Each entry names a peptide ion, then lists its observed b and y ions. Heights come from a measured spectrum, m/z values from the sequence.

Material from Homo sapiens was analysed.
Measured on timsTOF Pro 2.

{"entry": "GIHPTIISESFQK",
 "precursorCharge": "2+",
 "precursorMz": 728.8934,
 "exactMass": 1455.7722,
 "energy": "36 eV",
 "MZ": [308.17, 732.44, 619.36, 725.35, 638.31, 1035.55, 1052.56, 1149.61, 509.27, 838.43, 1182.62],
 "abundance": [999, 663, 492, 442, 421, 421, 400, 321, 250, 250, 250],
 "assignment": ["b3", "b7", "b6", "y6", "y5", "b10", "y9", "y10", "y4", "y7", "b11"]}

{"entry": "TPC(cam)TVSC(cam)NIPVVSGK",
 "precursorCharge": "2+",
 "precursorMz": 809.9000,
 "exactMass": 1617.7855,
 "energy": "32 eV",
 "MZ": [586.36, 460.19, 646.29, 699.44, 291.17, 1060.55, 973.51, 1033.44, 1260.66, 813.48],
 "abundance": [999, 722, 628, 603, 559, 496, 440, 440, 308, 283],
 "assignment": ["y6", "b4", "b6", "y7", "y3", "y10", "y9", "b9", "y12", "y8"]}

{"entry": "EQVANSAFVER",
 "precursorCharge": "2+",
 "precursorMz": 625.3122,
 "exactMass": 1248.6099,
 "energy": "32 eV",
 "MZ": [621.34, 550.30, 403.23, 258.11, 708.37, 822.41, 992.52, 893.45],
 "abundance": [999, 879, 858, 803, 771, 695, 619, 467],
 "assignment": ["y5", "y4", "y3", "b2", "y6", "y7", "y9", "y8"]}

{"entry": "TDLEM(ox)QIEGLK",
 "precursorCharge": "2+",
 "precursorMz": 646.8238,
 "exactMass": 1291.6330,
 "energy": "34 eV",
 "MZ": [317.22, 330.17, 976.43, 606.24, 834.44, 446.26, 963.48, 687.40, 734.30, 217.08, 847.39, 459.21, 1076.57],
 "abundance": [999, 834, 808, 739, 678, 599, 547, 513, 504, 487, 417, 365, 252],
 "assignment": ["y3", "b3", "b8", "b5", "y7", "y4", "y8", "y6", "b6", "b2", "b7", "b4", "y9"]}

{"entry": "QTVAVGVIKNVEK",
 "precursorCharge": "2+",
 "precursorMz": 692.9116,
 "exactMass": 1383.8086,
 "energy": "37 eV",
 "MZ": [768.46, 1056.64, 886.54, 400.22, 655.38, 1155.71, 730.45, 985.60, 230.11, 617.36, 1238.71],
 "abundance": [999, 826, 755, 527, 527, 503, 464, 401, 393, 220, 79],
 "assignment": ["b8", "y10", "y8", "b4", "b7", "y11", "y6", "y9", "b2", "y5", "b12"]}

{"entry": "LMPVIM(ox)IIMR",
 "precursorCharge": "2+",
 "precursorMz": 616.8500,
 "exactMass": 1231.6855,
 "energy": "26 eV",
 "MZ": [988.57, 306.16, 245.13, 1119.61, 701.37, 792.45, 532.33, 419.24, 891.52, 554.34, 679.36],
 "abundance": [999, 900, 813, 801, 732, 679, 610, 563, 517, 488, 331],
 "assignment": ["y8", "y2", "b2", "y9", "b6", "y6", "y4", "y3", "y7", "b5", "y5"]}

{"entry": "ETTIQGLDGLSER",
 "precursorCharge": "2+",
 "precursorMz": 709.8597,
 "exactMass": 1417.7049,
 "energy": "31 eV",
 "MZ": [974.49, 846.43, 676.33, 573.29, 561.30, 332.15, 445.23, 391.19, 743.39, 789.41, 858.42, 1087.57, 504.28, 1028.53, 1188.62, 915.44, 630.31, 304.16],
 "abundance": [999, 934, 408, 320, 303, 252, 202, 196, 196, 178, 137, 133, 127, 122, 110, 88, 75, 52],
 "assignment": ["y9", "y8", "y6", "b5", "y5", "b3", "b4", "y3", "b7", "y7", "b8", "y10", "y4", "b10", "y11", "b9", "b6", "y2"]}